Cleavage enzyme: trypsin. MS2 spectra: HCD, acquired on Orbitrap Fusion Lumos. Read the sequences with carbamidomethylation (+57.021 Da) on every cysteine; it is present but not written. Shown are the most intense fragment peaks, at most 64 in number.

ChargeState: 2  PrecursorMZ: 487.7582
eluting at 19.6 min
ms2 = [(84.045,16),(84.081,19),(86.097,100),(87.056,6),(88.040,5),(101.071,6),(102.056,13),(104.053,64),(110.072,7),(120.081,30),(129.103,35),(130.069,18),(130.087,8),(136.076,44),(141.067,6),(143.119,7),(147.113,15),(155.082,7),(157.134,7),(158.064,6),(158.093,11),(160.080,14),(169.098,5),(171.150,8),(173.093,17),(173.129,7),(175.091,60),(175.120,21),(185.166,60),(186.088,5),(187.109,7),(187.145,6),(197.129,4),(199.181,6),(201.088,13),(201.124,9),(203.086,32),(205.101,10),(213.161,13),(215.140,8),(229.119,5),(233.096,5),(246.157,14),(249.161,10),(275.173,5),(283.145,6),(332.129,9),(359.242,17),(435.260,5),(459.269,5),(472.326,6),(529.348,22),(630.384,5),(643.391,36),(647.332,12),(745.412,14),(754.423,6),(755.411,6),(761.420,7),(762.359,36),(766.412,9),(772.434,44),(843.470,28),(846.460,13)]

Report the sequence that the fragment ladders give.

The precursor's neutral mass is 973.502 Da, given m/z 487.7582 and charge 2+.

y series, read from the C-terminus, starting from water plus a proton (19.018):
y1 175.120: +156.102 = R
y2 246.157: +71.037 = A
y3 359.242: +113.085 = L/I
y4 472.326: +113.084 = L/I
y5 529.348: +57.022 = G
y6 643.391: +114.043 = N
y7 772.434: +129.043 = E
y8 843.470: +71.036 = A
Difference between MH+ and the last y ion: 131.04 = M

b ladder as read from the N-terminus, with a proton (1.007) as the base:
b2 203.086: +202.079 = possibly A + M, or D + S, or T + T
b3 332.129: +129.043 = E

Match = MAENGLLAR, mass (calc.) = 973.502 Da. Telling L from I takes more than these masses.

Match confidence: 99%
Marked peaks:
ion	m/z
E-H2O immonium	84.045
L/I immonium	86.097
N immonium	87.056
E immonium	102.056
M immonium	104.053
y1-NH3	158.093
AE-CO internal	173.093
a2	175.091
y1	175.120
AE internal	201.088
b2	203.086
y2	246.157
b3	332.129
y3	359.242
y4	472.326
y5	529.348
y6	643.391
y7-H2O	754.423
y7-NH3	755.411
y7	772.434
y8	843.470